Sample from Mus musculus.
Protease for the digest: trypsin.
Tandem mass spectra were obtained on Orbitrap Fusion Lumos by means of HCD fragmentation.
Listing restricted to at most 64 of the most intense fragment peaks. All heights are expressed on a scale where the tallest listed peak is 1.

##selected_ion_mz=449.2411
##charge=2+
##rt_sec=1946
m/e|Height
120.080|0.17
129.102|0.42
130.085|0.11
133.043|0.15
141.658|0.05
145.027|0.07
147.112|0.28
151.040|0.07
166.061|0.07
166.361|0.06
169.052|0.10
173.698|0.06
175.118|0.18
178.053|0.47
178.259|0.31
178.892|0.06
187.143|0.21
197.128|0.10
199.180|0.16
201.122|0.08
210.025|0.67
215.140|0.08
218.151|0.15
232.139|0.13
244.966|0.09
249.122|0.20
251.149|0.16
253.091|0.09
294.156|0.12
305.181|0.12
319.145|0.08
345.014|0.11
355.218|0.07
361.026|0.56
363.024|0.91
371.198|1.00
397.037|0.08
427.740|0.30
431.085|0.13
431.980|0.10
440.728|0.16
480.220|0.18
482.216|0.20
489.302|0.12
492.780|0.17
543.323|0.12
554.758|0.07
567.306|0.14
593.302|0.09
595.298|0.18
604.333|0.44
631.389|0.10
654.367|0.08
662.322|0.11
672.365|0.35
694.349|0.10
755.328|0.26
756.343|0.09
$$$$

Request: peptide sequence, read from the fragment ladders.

For precursor m/z 449.2411 and charge 2+: neutral mass 896.468 Da.

Reading from the C-terminal end, the y series starts at water plus a proton (19.018):
y1 147.112: +128.094 = K
y2 218.151: +71.039 = A
y3 305.181: +87.030 = S
y5 489.302: +184.121 = a gap (could be A + L/I, in either order)
y6 604.333: +115.031 = D
Taking the last y ion from MH+ leaves 293.14 = a gap (could be H + R, in either order)

The b ladder begins at 1.007 (a proton) and is read from the N-terminus:
b2 294.156: +293.149 = a gap (could be H + R, in either order)
b(n) 480.220: +186.064 = a gap (could be W, or A + D, or E + G, in either order)
b(n) 593.302: +113.082 = L/I
From the final b ion to the whole peptide (MH+ minus water): 286.16 = a gap, not read here

Joining the ladders at b 480.220 and y 489.302: 71.04 = A

Result: (293.149 Da)DALSAK, incomplete where a mass is shown. L = Leu or Ile.

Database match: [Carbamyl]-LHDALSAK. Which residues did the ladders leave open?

The gap of 293.149 is [Carbamyl]-LH, calculated 293.149.
Whole peptide: calculated 896.472 Da, measured 896.468.

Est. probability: 85%
Matched peaks:
147.112,y1
218.151,y2
305.181,y3
489.302,y5
604.333,y6
371.198,y7^2
294.156,b2
480.220,b4
593.302,b5
130.085,y1-17
201.122,y2-17
662.322,b6-18
129.102,a1
440.728,prec-17^2